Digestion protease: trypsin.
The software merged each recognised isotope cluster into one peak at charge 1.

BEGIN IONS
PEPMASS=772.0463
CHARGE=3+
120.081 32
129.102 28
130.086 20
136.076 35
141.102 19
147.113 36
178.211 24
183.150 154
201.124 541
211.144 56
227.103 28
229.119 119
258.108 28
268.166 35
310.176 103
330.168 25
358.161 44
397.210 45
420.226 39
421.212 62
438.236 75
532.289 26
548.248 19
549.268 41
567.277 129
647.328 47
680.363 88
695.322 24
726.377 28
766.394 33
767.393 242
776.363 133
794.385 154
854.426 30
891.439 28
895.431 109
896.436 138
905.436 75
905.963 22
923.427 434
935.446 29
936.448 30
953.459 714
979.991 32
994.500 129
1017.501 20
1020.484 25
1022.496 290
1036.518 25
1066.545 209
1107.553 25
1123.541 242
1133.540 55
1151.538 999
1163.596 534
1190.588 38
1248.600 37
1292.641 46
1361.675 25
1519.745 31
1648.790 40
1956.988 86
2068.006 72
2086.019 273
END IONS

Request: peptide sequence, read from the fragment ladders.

The precursor's neutral mass is 2313.117 Da, given m/z 772.0463 and charge 3+.

Beginning at water plus a proton (19.018), read the y ions from the C-terminus:
y1 147.113: +128.095 = K
y2 310.176: +163.063 = Y
y3 438.236: +128.060 = Q
y4 567.277: +129.041 = E
y5 680.363: +113.086 = L/I
y6 767.393: +87.030 = S
y7 896.436: +129.043 = E
y8 953.459: +57.023 = G
y9 1066.545: +113.086 = L/I
y10 1163.596: +97.051 = P
y11 1292.641: +129.045 = E
y ion 1956.988: +664.347 = a gap (residues unknown)
y ion 2086.019: +129.031 = E
From the last y ion to the whole peptide (MH+): 228.11 = possibly D + L/I, or E + V, or M + P, or N + N

b ladder (N-terminus first), start = proton (1.007):
b2 229.119: +228.112 = possibly D + L/I, or E + V, or M + P
b3 358.161: +129.042 = E
b ion 776.363: +418.202 = a gap (residues unknown)
b ion 923.427: +147.064 = F
b ion 1022.496: +99.069 = V
b ion 1151.538: +129.042 = E
b ion 1248.600: +97.062 = P
b ion 1361.675: +113.075 = L/I

Putting the steps together: (228.112 Da)E(418.202 Da)FVEPLGESLEQYK. This is not a full sequence. L = Leu or Ile.

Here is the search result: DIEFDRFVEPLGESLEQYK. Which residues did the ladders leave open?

The gap of 228.112 is DI, calculated 228.111.
The gap of 418.202 is FDR, calculated 418.196.
Its calculated mass is 2313.116 Da, and the precursor gives 2313.117.

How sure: 99%
Fragment annotation:
120.081	imm F
129.102	y1-18
130.086	y1-17
136.076	imm Y
147.113	y1
183.150	PL-28 internal
201.124	a2
211.144	PL internal
227.103	EP internal
229.119	b2
258.108	EQ internal
268.166	PLG internal
310.176	y2
330.168	a3
358.161	b3
397.210	EPLG internal
420.226	y3-18
421.212	y3-17
438.236	y3
532.289	RFVE internal
548.248	EFDR internal
549.268	y4-18
567.277	y4
680.363	y5
767.393	y6
776.363	b6
895.431	a7
896.436	y7
923.427	b7
935.446	y8-18
936.448	y8-18+i
953.459	y8
994.500	a8
1022.496	b8
1066.545	y9
1123.541	a9
1151.538	b9
1163.596	y10
1248.600	b10
1292.641	y11
1361.675	b11
1956.988	y16
2068.006	y17-18
2086.019	y17